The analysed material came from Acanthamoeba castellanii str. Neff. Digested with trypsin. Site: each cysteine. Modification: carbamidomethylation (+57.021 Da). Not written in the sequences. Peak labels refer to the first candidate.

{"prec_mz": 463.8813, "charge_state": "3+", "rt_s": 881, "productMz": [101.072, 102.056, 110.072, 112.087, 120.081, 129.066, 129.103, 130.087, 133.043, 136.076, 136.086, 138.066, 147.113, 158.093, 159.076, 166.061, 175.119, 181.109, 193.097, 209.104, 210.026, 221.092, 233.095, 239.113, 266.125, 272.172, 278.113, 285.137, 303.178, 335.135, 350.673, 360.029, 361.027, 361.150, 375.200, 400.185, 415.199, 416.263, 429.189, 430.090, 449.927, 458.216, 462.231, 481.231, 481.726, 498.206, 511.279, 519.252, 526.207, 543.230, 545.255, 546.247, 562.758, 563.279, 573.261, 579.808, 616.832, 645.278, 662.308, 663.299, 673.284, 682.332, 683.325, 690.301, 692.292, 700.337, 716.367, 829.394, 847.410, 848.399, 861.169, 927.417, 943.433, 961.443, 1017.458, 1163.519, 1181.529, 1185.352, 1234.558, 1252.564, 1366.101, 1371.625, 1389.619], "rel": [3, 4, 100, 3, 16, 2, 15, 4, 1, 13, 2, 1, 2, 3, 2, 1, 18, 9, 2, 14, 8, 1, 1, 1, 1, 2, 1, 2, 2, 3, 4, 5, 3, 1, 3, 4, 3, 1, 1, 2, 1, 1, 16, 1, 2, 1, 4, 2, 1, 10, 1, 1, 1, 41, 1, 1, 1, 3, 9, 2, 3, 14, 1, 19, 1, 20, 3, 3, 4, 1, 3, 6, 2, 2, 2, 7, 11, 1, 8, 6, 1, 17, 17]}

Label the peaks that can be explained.
internal AG-CO at 101.072; immonium E at 102.056; immonium H at 110.072; immonium R-NH3 at 112.087; immonium F at 120.081; internal AG at 129.066; immonium Y at 136.076; y(1)-NH3 at 158.093; internal SA at 159.076; y(1) at 175.119; a(2) at 181.109; internal GY-CO at 193.097; b(2) at 209.104; internal GY at 221.092; internal HT at 239.113; b(3) at 266.125; internal YN at 278.113; internal FH at 285.137; internal GYN at 335.135; y(6)++ at 350.673; y(3) at 375.200; y(7)-H2O++ at 415.199; b(4) at 429.189; y(4) at 462.231; y(8)++ at 481.231; b(5)-NH3 at 526.207; b(5) at 543.230; y(5)-NH3 at 546.247; y(9)++ at 562.758; y(5) at 563.279; a(6) at 662.308; y(6)-H2O at 682.332; b(6) at 690.301; y(6) at 700.337; y(7)-H2O at 829.394; y(7) at 847.410; y(8)-H2O at 943.433; y(8) at 961.443; y(10)-H2O at 1163.519; y(10) at 1181.529; y(11)-H2O at 1234.558; y(11) at 1252.564

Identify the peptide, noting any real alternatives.
HAGYNFHTSAER (prob. 99%)